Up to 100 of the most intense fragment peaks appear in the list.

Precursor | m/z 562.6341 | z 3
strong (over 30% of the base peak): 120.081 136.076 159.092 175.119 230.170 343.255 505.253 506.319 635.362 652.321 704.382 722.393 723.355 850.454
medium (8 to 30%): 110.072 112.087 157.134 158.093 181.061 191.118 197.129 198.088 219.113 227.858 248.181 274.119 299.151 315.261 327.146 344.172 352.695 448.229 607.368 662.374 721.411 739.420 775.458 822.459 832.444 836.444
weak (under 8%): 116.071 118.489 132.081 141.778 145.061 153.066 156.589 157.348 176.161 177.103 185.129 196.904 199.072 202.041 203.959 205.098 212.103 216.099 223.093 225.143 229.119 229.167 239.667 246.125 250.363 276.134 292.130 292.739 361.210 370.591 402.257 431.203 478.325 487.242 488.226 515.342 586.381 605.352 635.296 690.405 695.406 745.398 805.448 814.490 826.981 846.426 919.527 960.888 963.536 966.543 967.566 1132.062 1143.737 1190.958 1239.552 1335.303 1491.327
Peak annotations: 175.119 y1+; 448.229 y3+; 505.253 y4+; 652.321 y5+; 723.355 y6+; 836.444 y7+; 343.255 b1+; 506.319 b2+; 635.362 b3+; 722.393 b4+; 850.454 b5+; 963.536 b6+; 158.093 y1-NH3+; 344.172 y2-NH3+; 431.203 y3-NH3+; 487.242 y4-H2O+; 488.226 y4-NH3+; 635.296 y5-NH3+; 704.382 b4-H2O+; 832.444 b5-H2O+; 315.261 a1+; 478.325 a2+; 607.368 a3+; 822.459 a5+; 145.061 internal GS; 157.134 internal LA-CO; 177.103 internal FG-CO; 185.129 internal LA; 191.118 internal AF-CO; 198.088 internal SQ-H2O; 205.098 internal FG; 216.099 internal SQ; 219.113 internal AF; 246.125 internal SW-CO; 274.119 internal SW; 276.134 internal AFG; 292.130 internal FGS; 112.087 Imm-R-NH3; 120.081 Imm-F; 136.076 Imm-Y; 159.092 Imm-W; 230.170 cleaved tag
Sequence: (+229.16)-LYESQLAFGSWR
P(correct): 99%
Alternative assignments: none
Formula: C76[13C]4H117N18[15N]O21
Precursor mass error: +1.7 ppm
Backbone bonds with an ion: 10 of 11
Stretches of unproven order: S10-W11

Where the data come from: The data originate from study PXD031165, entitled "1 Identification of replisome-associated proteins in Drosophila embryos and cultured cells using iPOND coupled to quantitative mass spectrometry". In terms of species, the sample is from Drosophila melanogaster. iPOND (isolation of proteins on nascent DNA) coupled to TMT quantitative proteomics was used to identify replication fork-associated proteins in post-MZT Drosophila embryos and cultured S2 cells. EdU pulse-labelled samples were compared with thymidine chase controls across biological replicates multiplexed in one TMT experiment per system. Recorded for this sample: extract: iPOND streptavidin pull-down of EdU-labelled nascent chromatin; multiplexed conditions: EdU pulse and thymidine chase replicates. The proteins underwent trypsin digestion. Acquired with HCD fragmentation.